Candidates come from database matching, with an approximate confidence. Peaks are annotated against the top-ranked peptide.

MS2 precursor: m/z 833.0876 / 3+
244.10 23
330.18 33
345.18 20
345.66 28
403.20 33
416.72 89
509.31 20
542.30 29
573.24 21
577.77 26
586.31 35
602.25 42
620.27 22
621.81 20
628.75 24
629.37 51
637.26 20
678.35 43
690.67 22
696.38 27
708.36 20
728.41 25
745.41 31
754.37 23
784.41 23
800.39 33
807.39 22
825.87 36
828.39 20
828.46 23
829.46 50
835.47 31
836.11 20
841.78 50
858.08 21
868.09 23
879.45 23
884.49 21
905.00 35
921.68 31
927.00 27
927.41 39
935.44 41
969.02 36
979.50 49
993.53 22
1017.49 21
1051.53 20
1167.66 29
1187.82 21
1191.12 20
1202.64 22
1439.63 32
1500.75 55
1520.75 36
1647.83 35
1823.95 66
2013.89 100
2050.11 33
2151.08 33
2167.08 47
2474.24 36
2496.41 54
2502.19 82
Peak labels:
| m/z | ion |
|---|---|
| 416.72 | y7++ |
| 979.50 | y8 +F |
| 629.37 | b6 |
| 828.46 | b8 +QA |
| 330.18 | b3-H2O |
| 1500.75 | b15-H2O |
| 1647.83 | b16-H2O |
Putative peptide: ISFPAIQAAPSFSNSFPQIFGDR
Chance of being right: 60%
Also possible: something else, 40%

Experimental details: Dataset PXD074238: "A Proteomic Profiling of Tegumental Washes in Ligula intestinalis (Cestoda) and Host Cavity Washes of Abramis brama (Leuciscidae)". Recorded for this sample: extract: PBS wash with protease inhibitors. Proteins were digested with trypsin. Spectra were acquired on timsTOF Pro.